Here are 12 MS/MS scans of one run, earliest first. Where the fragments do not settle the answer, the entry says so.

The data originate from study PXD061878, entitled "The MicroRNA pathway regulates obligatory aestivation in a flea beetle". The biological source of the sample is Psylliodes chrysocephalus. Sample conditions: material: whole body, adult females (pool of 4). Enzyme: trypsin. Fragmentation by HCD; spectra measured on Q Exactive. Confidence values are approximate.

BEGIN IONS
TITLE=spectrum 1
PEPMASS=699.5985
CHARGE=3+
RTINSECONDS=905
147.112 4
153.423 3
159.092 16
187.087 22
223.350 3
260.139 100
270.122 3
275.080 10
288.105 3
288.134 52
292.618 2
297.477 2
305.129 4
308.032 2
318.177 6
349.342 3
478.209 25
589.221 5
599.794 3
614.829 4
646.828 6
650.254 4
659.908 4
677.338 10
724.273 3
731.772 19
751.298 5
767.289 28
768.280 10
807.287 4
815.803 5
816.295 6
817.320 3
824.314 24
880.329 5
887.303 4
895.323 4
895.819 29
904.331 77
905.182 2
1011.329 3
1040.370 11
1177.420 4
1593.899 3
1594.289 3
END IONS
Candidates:
1. TWC[+57.0215]NAGNNHC[+57.0215]ETGDC[+57.0215]GNK isolated at M+2 (prob. 99%)
Ion assignments:
y1 147.112
y3 318.177
y4 478.209
y6 650.254
y7 751.298
y8 880.329
y9 1040.370
y10 1177.420
y10 2+ 589.221
y13 2+ 731.772
y14 2+ 767.289
y15 2+ 824.314
y16 2+ 904.331
b2 288.134
y15-NH3 2+ 815.803
y16-H2O 2+ 895.323
y16-NH3 2+ 895.819
b2-H2O 270.122
a2 260.139
internal-C[+57.0215]N 275.080
imm W 159.092

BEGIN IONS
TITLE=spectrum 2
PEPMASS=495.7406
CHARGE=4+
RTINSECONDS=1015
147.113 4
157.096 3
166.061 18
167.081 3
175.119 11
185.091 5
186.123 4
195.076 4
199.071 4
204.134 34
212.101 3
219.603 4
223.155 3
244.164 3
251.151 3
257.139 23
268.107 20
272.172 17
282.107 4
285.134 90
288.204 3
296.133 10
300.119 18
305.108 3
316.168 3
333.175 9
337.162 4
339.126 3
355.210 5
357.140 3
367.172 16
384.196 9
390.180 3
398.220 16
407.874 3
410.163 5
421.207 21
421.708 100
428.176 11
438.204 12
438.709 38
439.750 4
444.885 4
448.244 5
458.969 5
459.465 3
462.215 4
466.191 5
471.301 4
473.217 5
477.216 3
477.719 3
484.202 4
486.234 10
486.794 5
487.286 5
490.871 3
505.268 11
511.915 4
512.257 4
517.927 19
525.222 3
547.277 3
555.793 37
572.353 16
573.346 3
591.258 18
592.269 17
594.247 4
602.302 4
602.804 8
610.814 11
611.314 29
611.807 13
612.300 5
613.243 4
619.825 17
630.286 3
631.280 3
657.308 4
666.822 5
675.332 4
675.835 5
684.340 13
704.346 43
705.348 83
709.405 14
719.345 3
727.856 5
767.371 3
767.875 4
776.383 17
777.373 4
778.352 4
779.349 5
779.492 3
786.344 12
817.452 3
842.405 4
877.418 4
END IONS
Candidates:
1. AGPSDPSEQTNWHTAKPR isolated at M+1 (prob. 99%)
Ion assignments:
y1 175.119
y2 272.172
y4 471.301
y5 572.353
y6 709.405
y6 2+ 355.210
y7 2+ 448.244
y8 2+ 505.268
y9 2+ 555.793
y10 2+ 619.825
y11 2+ 684.340
y12 2+ 727.856
y13 2+ 776.383
y13 3+ 517.927
y15 2+ 877.418
b5 428.176
b6 525.222
y9-NH3 2+ 547.277
y10-H2O 2+ 610.814
y10-NH3 2+ 611.314
y11-H2O 2+ 675.332
y11-NH3 2+ 675.835
y12-NH3 2+ 719.345
y13-H2O 2+ 767.371
y13-NH3 2+ 767.875
b5-H2O 410.163
b7-H2O 594.247
internal-PSD-H2O 282.107
internal-PSD 300.119
internal-GPSD 357.140
internal-PSDPS 484.202
internal-PSDPSE 613.243

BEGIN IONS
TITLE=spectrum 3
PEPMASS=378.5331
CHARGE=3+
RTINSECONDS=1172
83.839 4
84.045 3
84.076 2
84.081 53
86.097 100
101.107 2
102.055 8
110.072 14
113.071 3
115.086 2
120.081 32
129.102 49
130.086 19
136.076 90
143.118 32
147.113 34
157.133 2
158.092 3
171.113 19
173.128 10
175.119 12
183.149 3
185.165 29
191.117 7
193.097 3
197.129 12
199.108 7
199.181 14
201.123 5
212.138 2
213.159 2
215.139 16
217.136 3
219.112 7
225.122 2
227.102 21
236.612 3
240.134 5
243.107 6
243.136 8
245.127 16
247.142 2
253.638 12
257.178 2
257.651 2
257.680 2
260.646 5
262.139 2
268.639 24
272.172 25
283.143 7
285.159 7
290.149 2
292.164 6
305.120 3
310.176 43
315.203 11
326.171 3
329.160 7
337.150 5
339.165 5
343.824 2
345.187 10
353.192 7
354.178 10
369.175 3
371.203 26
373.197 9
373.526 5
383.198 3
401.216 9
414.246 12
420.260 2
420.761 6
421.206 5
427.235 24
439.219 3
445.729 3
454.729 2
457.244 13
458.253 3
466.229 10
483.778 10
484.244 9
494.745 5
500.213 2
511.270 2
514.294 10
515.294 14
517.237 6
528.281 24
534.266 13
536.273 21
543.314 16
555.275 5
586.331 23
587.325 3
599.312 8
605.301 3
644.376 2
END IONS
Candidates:
1. KNQYAAFYK isolated at M+1 (prob. 99%)
Ion assignments:
y1 147.113
y2 310.176
y3 457.244
y4 528.281
y5 599.312
b3 371.203
b4 534.266
b5 605.301
y1-H2O 129.102
y1-NH3 130.086
y2-H2O 292.164
b2-H2O 2+ 113.071
b3-H2O 353.192
b3-NH3 354.178
b4-NH3 517.237
a1 101.107
internal-AAF 290.149
imm Q-NH3 84.045
imm K-NH3 84.081
imm F 120.081
imm Y 136.076

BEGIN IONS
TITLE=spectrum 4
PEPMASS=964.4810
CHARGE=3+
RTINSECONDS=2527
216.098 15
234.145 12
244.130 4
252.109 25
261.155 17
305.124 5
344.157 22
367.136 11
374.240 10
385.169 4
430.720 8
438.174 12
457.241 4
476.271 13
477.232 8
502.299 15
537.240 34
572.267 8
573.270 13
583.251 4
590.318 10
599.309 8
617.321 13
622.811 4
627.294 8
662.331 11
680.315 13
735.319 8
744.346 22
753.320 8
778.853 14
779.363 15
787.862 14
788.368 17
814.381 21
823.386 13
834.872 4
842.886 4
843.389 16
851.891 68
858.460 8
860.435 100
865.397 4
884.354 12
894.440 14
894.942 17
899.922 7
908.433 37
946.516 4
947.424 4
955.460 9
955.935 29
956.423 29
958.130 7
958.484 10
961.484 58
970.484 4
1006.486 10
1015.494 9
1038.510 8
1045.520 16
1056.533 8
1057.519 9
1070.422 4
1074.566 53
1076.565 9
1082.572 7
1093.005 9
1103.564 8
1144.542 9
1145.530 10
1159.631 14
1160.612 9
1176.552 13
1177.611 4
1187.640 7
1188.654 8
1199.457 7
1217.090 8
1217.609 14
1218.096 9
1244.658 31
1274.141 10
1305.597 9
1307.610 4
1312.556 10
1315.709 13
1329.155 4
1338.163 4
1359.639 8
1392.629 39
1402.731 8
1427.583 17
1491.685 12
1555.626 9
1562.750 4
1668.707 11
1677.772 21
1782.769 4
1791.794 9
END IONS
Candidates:
1. TNQLDLEHGHVDQSAGILTPTGEIESK isolated at M+2 (prob. 99%)
Ion assignments:
y2 234.145
y4 476.271
y6 662.331
y8 860.435
y8 2+ 430.720
y9 961.484
y10 1074.566
y11 1187.640
y12 1244.658
y13 1315.709
y14 1402.731
y20 2+ 1038.510
y23 2+ 1217.090
b2 216.098
b3 344.157
b4 457.241
b5 572.267
b7 814.381
b10 1145.530
b10 2+ 573.270
b11 2+ 622.811
b12 1359.639
b12 2+ 680.315
b13 2+ 744.346
b14 2+ 787.862
b15 2+ 823.386
b16 2+ 851.891
b17 2+ 908.433
b19 2+ 1015.494
y25-NH3 2+ 1329.155
b14-H2O 2+ 778.853
b16-H2O 2+ 842.886
b16-NH3 2+ 843.389
b17-NH3 2+ 899.922
b19-H2O 2+ 1006.486
prec-NH3 3+ 958.130
internal-PTGE 385.169
internal-PTGEIE 627.294
b14 2+ M+1 788.368

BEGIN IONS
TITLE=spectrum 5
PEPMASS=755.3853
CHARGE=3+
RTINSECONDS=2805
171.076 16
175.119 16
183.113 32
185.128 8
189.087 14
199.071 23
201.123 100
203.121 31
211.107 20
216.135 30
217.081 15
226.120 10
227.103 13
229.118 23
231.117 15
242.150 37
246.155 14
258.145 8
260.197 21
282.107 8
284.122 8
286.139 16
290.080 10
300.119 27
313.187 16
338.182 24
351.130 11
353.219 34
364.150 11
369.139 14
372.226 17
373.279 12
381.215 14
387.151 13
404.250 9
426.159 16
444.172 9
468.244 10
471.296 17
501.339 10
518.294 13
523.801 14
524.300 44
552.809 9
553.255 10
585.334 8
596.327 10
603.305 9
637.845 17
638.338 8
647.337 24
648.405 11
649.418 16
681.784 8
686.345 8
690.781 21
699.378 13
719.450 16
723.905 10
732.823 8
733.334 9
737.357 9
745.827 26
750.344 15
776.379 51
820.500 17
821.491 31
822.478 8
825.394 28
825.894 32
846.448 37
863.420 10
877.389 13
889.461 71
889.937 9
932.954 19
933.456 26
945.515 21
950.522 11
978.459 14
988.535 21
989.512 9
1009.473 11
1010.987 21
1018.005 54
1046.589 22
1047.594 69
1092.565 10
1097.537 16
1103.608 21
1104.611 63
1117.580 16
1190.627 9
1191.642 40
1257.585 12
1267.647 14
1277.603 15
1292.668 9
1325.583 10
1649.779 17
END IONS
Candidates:
1. EVGISKPQFC[+57.0215]EVLEENTGVK isolated at M+1 (prob. 99%)
Ion assignments:
y4 404.250
y5 518.294
y6 647.337
y7 776.379
y8 889.461
y9 988.535
y10 1117.580
y11 1277.603
y14 1649.779
y14 2+ 825.394
y16 2+ 932.954
y17 2+ 989.512
y18 2+ 1018.005
b2 229.118
b3 286.139
b18 2+ 1009.473
b2-H2O 211.107
b4-H2O 381.215
b5-H2O 468.244
b11-H2O 1257.585
a2 201.123
a3 258.145
internal-SKP 313.187
y14 2+ M+1 825.894
y16 2+ M+1 933.456

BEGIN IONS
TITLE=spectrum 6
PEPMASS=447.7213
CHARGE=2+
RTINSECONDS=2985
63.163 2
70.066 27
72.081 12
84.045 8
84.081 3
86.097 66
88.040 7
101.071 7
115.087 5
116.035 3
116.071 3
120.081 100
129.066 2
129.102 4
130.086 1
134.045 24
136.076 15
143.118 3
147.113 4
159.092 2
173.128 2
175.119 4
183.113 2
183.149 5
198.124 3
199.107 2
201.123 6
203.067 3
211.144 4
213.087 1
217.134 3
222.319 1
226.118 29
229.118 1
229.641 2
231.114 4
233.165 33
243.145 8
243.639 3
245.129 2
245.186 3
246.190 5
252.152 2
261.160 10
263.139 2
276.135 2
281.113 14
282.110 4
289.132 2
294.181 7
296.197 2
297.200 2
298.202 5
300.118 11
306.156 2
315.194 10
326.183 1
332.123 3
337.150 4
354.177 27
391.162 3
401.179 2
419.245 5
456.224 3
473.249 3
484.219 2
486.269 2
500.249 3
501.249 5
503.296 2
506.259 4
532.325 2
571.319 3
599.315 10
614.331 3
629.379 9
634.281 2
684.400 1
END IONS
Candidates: no confident match

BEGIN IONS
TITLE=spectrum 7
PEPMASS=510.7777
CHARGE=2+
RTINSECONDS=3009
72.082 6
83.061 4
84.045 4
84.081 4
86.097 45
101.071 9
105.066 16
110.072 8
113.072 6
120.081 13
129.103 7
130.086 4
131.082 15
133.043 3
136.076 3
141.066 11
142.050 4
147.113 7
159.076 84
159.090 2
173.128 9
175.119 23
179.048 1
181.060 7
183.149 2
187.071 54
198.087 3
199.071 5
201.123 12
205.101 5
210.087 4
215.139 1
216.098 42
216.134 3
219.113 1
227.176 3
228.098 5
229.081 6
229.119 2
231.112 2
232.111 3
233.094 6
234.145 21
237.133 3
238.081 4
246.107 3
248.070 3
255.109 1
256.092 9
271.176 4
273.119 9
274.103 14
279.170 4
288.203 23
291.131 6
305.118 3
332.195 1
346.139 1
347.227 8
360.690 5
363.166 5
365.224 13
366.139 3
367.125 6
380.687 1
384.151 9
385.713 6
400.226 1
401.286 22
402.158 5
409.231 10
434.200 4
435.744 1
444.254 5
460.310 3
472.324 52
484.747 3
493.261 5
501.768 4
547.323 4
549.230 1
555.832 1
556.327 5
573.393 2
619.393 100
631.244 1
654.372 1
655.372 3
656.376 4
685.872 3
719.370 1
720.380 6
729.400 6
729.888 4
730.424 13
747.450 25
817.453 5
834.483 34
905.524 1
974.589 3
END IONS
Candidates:
1. N[+0.9840]ASQFAIIR (prob. 99%)
Ion assignments:
y1 175.119
y2 288.203
y3 401.286
y4 472.324
y5 619.393
y6 747.450
y7 834.483
y8 905.524
b2 187.071
b3 274.103
b4 402.158
b5 549.230
y2-NH3 271.176
y6-NH3 730.424
y7-NH3 817.453
y7-NH3 2+ 409.231
y8-H2O 2+ 444.254
b3-H2O 256.092
b4-H2O 384.151
a2 159.076
a3 246.107
prec-H2O 2+ 501.768
internal-SQ-H2O 198.087
internal-SQ 216.098
internal-FA 219.113
internal-II 227.176
internal-FAI 332.195
internal-SQF 363.166
internal-ASQF 434.200
imm Q-NH3 84.045
imm L/I 86.097
imm Q 101.071
imm F 120.081

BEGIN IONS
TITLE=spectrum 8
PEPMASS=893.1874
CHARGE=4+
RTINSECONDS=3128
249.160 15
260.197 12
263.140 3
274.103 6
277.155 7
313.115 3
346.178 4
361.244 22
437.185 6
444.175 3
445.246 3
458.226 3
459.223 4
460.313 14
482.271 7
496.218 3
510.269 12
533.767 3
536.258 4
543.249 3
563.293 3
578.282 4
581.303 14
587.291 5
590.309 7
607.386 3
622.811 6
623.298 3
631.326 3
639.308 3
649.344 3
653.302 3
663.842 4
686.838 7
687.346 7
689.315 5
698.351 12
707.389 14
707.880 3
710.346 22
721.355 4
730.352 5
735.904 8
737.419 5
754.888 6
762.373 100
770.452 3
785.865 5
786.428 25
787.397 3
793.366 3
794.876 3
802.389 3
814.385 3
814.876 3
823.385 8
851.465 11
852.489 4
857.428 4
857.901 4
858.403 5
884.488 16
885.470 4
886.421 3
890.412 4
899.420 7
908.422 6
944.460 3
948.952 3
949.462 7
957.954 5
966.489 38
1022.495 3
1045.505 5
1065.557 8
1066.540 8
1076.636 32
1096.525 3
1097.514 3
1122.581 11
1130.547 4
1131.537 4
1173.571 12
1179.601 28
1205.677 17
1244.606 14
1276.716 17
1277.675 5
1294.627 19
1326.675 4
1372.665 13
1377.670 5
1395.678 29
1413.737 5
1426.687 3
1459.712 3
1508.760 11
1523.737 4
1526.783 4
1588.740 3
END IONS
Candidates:
1. IYC[+57.0215]VLAHSTQAQSEGSTVQITDGGVDNNYVTLK isolated at M+1 (prob. 98%)
Ion assignments:
y2 260.197
y3 361.244
y4 460.313
y6 737.419
y7 851.465
y8 966.489
y9 1065.557
y10 1122.581
y11 1179.601
y11 2+ 590.309
y12 1294.627
y13 1395.678
y14 1508.760
y14 2+ 754.888
b2 277.155
b3 437.185
b4 536.258
b5 649.344
b7 857.428
b8 944.460
b9 1045.505
b10 1173.571
b10 2+ 587.291
b11 1244.606
b11 2+ 622.811
b12 1372.665
b12 2+ 686.838
b13 1459.712
b13 2+ 730.352
b14 1588.740
b14 2+ 794.876
b15 2+ 823.385
y8-NH3 949.462
y11-H2O 2+ 581.303
y12-NH3 2+ 639.308
y13-H2O 1377.670
b5-H2O 631.326
b10-H2O 2+ 578.282
b13-H2O 2+ 721.355
b14-H2O 2+ 785.865
b15-H2O 2+ 814.385
b15-NH3 2+ 814.876
b16-H2O 2+ 857.901
b17-H2O 2+ 908.422
b18-H2O 2+ 957.954
a2 249.160
internal-YV 263.140
internal-SEG 274.103
internal-QITD 458.226
b16-H2O 2+ M+1 858.403

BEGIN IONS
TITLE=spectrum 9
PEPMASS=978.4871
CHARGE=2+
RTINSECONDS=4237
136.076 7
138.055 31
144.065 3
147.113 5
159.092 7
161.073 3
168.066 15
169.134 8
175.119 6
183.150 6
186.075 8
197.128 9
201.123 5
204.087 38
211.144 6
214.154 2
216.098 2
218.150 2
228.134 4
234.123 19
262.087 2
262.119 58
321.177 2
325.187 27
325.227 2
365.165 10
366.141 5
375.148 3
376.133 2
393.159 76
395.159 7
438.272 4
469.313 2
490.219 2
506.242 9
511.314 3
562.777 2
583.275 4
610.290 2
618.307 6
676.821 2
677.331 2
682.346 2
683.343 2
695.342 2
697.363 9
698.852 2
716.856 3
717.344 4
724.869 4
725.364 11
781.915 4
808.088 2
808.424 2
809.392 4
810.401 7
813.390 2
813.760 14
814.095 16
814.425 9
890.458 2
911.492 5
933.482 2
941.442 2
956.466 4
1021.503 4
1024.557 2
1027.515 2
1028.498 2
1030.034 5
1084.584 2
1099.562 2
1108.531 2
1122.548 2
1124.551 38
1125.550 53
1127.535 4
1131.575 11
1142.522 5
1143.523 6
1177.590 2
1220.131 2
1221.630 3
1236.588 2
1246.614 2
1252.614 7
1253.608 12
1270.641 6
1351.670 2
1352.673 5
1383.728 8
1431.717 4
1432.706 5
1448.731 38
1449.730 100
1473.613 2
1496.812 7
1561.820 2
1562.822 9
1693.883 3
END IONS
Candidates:
1. NFMLPVQPAFNTNSFAR isolated at M+2 (prob. 95%)
2. NFMLPVQ[+0.9840]PAFNTNSFAR isolated at M+1 (prob. 5%)
Ion assignments for the leading candidate:
y1 175.119
y6 695.342
y7 809.392
y8 956.466
y10 1124.551
y10 2+ 562.777
y11 1252.614
y12 1351.670
y13 1448.731
y13 2+ 724.869
y14 1561.820
b2 262.119
b3 393.159
b4 506.242
y6-H2O 677.331
y13-NH3 1431.717
b3-H2O 375.148
b3-NH3 376.133
b7-NH3 813.390
a2 234.123
a3 365.165
internal-PVQ 325.187
internal-LPVQ 438.272
y13 2+ M+1 725.364
y7 M+1 810.401
y10 M+1 1125.550
y11 M+1 1253.608
y12 M+1 1352.673
y13 M+1 1449.730
y14 M+1 1562.822

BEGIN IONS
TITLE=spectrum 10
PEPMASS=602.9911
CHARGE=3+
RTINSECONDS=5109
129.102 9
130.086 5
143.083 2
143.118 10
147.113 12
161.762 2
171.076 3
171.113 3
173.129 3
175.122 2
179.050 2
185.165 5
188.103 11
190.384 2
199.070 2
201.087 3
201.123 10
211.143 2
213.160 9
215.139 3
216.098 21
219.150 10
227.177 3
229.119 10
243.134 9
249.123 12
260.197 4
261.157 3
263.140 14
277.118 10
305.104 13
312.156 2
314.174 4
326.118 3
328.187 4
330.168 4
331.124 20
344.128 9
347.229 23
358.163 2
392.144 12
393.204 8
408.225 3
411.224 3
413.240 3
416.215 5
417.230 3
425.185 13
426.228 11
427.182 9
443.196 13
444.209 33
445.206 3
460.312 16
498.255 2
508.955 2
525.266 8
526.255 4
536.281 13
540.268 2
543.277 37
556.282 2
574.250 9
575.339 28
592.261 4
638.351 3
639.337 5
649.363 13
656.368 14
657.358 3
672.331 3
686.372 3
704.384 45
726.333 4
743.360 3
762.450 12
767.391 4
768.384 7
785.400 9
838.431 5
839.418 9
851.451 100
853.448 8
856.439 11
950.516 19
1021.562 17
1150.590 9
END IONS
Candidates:
1. NTDIVIEAVFEDLSIK isolated at M+1 (prob. 99%)
Ion assignments:
y1 147.113
y2 260.197
y3 347.229
y4 460.312
y5 575.339
y6 704.384
y7 851.451
y7 2+ 426.228
y8 950.516
y9 1021.562
y10 1150.590
b2 216.098
b3 331.124
b4 444.209
b5 543.277
b7 785.400
b8 856.439
y1-H2O 129.102
y1-NH3 130.086
y6-H2O 686.372
b2-NH3 199.070
b4-NH3 427.182
b5-H2O 525.266
b5-NH3 526.255
b6-H2O 638.351
b6-NH3 639.337
b7-H2O 767.391
b7-NH3 768.384
b8-H2O 838.431
b8-NH3 839.418
a2 188.103
a4 416.215
internal-AV-CO 143.118
internal-AV 171.113
internal-LS-CO 173.129
internal-IV-CO 185.165
internal-EA 201.087
internal-LS 201.123
internal-IV 213.160
internal-IE-CO 215.139
internal-DI 229.119
internal-IE 243.134
internal-FE-CO 249.123
internal-FE 277.118
internal-TDI-H2O 312.156
internal-DIV 328.187
internal-TDI 330.168
internal-EDL 358.163
internal-FED 392.144
internal-VIEA 413.240

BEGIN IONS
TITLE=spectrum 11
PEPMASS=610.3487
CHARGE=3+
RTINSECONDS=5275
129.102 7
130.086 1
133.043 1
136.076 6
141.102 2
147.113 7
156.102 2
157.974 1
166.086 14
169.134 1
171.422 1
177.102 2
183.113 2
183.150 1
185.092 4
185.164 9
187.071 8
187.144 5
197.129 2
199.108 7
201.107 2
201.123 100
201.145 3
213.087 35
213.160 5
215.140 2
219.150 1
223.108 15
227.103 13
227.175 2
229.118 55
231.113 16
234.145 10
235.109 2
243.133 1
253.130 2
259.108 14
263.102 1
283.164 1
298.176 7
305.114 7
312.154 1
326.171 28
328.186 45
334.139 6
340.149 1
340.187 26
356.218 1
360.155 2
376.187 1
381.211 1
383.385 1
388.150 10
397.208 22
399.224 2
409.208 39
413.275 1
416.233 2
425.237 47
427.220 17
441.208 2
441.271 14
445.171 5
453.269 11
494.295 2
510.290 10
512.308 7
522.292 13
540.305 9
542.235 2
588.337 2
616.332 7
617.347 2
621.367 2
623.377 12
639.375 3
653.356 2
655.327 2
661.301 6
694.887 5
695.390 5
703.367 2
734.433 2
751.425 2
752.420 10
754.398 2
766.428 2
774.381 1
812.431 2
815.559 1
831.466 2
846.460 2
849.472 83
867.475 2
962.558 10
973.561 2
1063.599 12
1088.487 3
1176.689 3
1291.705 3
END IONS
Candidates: unknown

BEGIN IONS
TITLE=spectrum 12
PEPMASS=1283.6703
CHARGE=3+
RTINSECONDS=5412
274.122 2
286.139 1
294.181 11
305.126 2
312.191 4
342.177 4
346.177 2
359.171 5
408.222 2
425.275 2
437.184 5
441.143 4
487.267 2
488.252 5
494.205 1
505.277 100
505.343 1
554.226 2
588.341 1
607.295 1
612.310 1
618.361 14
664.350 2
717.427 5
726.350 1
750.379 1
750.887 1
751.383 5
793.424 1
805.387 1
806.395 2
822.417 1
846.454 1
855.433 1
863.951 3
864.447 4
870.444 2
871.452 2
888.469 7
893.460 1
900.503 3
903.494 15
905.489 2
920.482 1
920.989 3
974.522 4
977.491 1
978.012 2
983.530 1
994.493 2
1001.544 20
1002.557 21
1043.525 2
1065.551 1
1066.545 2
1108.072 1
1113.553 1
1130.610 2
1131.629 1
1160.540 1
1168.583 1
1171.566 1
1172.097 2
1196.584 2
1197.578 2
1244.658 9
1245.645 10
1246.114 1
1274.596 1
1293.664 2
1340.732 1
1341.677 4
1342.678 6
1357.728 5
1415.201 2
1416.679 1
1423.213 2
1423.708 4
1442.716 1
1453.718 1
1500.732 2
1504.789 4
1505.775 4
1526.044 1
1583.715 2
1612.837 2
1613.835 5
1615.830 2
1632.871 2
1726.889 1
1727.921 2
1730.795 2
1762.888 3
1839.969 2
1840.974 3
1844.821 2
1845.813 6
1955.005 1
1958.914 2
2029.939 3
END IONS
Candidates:
1. TPLLYYHIPGWTGININMEQFLNQVGEVIPNFK isolated at M+3 (prob. 55%)
2. TPLLYYHIPGWTGININ[+0.9840]MEQFLNQVGEVIPNFK isolated at M+2 (prob. 45%)
Ion assignments for the leading candidate:
y2 294.181
y3 408.222
y4 505.277
y5 618.361
y6 717.427
y8 903.494
y9 1002.557
y10 1130.610
y11 1244.658
y12 1357.728
y13 1504.789
y14 1632.871
y25 2+ 1423.213
b3 312.191
b4 425.275
b5 588.341
b7 888.469
b8 1001.544
b11 1341.677
b13 2+ 750.379
b14 1612.837
b15 1726.889
b15 2+ 863.951
b16 1839.969
b16 2+ 920.482
b20 2+ 1171.566
b26 2+ 1500.732
y4-H2O 487.267
y4-NH3 488.252
y12-NH3 1340.732
y14-NH3 1615.830
b7-H2O 870.444
b8-H2O 983.530
b15-NH3 2+ 855.433
internal-VGE 286.139
internal-NIN 342.177
internal-INM 359.171
internal-PGWTGI 612.310
b13 2+ M+1 750.887
b13 2+ M+2 751.383
b15 2+ M+1 864.447
b7-H2O M+1 871.452
b16 2+ M+1 920.989
b11 M+1 1342.678
y25 2+ M+1 1423.708
b14 M+1 1613.835
b16 M+1 1840.974